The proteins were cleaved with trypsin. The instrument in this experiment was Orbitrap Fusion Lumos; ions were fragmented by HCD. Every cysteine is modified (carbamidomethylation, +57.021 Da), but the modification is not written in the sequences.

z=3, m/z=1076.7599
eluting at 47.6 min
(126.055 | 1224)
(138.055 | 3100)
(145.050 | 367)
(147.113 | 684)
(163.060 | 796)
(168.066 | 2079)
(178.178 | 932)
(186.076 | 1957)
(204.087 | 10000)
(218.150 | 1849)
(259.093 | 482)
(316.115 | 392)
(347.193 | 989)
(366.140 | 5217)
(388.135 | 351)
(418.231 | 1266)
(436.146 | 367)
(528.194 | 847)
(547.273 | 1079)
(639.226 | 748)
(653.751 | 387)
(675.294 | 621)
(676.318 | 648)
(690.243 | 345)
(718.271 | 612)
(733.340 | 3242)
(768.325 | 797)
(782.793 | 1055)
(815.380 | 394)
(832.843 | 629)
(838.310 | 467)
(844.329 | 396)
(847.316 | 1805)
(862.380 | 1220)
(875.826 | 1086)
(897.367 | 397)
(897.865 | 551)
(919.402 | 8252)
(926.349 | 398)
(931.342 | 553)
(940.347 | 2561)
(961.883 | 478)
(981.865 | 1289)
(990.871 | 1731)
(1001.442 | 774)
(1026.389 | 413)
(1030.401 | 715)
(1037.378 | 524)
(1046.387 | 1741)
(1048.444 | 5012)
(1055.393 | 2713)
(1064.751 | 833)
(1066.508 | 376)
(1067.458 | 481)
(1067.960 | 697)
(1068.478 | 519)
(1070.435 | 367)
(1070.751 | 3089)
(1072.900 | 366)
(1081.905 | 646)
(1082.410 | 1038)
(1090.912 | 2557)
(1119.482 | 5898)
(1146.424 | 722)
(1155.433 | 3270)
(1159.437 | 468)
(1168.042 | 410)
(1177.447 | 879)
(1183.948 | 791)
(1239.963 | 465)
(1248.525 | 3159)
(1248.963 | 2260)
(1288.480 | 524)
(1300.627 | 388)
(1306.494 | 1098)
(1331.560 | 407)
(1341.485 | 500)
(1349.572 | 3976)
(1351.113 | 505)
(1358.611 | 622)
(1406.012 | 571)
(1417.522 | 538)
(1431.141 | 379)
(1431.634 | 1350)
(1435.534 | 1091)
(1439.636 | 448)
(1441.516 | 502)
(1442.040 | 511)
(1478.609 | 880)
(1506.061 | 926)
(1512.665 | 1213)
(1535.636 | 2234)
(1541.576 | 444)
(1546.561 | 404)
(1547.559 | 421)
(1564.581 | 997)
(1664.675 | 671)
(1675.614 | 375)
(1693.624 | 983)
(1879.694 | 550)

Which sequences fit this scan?
- EGSSEKDEGEQ[Deamidated]EEEEGETEAEGEGEEAEAK 90%

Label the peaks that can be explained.
| m/z | ion |
|---|---|
| 147.11 | y1 |
| 218.15 | y2 |
| 347.19 | y3 |
| 418.23 | y4 |
| 547.27 | y5 |
| 676.32 | y6 |
| 733.34 | y7 |
| 862.38 | y8 |
| 919.40 | y9 |
| 1048.44 | y10 |
| 1119.48 | y11 |
| 1248.53 | y12 |
| 1349.57 | y13 |
| 675.29 | y13^2 |
| 1478.61 | y14 |
| 1535.64 | y15 |
| 768.33 | y15^2 |
| 1664.68 | y16 |
| 832.84 | y16^2 |
| 897.37 | y17^2 |
| 961.88 | y18^2 |
| 1177.45 | b11 |
| 1306.49 | b12 |
| 653.75 | b12^2 |
| 1435.53 | b13 |
| 718.27 | b13^2 |
| 1564.58 | b14 |
| 782.79 | b14^2 |
| 1693.62 | b15 |
| 847.32 | b15^2 |
| 875.83 | b16^2 |
| 1879.69 | b17 |
| 940.35 | b17^2 |
| 990.87 | b18^2 |
| 1055.39 | b19^2 |
| 1090.91 | b20^2 |
| 1155.43 | b21^2 |
| 1183.95 | b22^2 |
| 1406.01 | b26^2 |
| 1506.06 | b28^2 |
| 1541.58 | b29^2 |
| 1331.56 | y13-H2O |
| 844.33 | b8-H2O |
| 1030.40 | b10-H2O |
| 1159.44 | b11-H2O |
| 1288.48 | b12-H2O |
| 1417.52 | b13-H2O |
| 1546.56 | b14-H2O |
| 1547.56 | b14-NH3 |
| 1675.61 | b15-H2O |
| 838.31 | b15-H2O^2 |
| 931.34 | b17-H2O^2 |
| 981.87 | b18-H2O^2 |
| 1046.39 | b19-H2O^2 |
| 1081.91 | b20-H2O^2 |
| 1146.42 | b21-H2O^2 |
| 1239.96 | b23-NH3^2 |
| 1070.75 | prec-H2O^3 |
| 259.09 | int. EQ[Deamidated] |
| 316.12 | int. EGE |
| 388.14 | int. EQ[Deamidated]E |
| 897.87 | y17^2 isotope |
| 1082.41 | b20-H2O^2 isotope |

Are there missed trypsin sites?
1: after K6.

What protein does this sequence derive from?
Neurofilament medium polypeptide (Nefm, P08553, Mus musculus), residues 548 to 577.

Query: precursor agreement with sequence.
Theoretical m/z 1076.7537; mass error +5.7 ppm.

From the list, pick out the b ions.
b11, b12, b13, b14, b15, b16, b17, b18, b19, b20, b21, b22, b26, b28 and b29.